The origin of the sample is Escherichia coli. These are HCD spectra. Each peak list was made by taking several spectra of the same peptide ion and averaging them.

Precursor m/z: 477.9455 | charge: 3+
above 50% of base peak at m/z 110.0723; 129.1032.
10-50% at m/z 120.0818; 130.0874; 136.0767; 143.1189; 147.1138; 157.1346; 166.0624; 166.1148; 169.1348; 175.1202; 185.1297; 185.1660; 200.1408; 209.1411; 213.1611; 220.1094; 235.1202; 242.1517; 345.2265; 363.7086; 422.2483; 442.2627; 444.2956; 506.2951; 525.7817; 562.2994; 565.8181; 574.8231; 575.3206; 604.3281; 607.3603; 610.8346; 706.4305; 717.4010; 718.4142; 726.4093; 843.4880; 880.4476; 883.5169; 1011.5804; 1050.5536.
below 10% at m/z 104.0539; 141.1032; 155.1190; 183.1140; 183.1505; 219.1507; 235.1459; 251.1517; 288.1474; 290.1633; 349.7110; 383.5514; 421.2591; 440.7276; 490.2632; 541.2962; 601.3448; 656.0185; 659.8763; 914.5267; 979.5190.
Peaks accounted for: 110.0723 -> Imm-H, 136.0767 -> Imm-Y, 157.1346 -> a2, 175.1202 -> y1, 185.1297 -> b2, 235.1202 -> int(HP), 345.2265 -> y3, 363.7086 -> b7^2+, 383.5514 -> y10^3+, 421.2591 -> b4, 422.2483 -> y7^2+, 444.2956 -> y4, 506.2951 -> y9^2+, 574.8231 -> y10^2+, 575.3206 -> y10^2+ isotope, 607.3603 -> y5, 659.8763 -> y12^2+, 706.4305 -> y6, 726.4093 -> b7, 843.4880 -> y7, 914.5267 -> y8, 1011.5804 -> y9
Top candidate: IAVHPAHVYVAVR, firm
Modifications: none | Theoretical neutral mass: 1430.8147 Da | Explained intensity: 45% | Backbone bonds with an ion: 11 of 12 | Protein: ATP-dependent RNA helicase DbpA (dbpA, P21693) | Taxon: Escherichia coli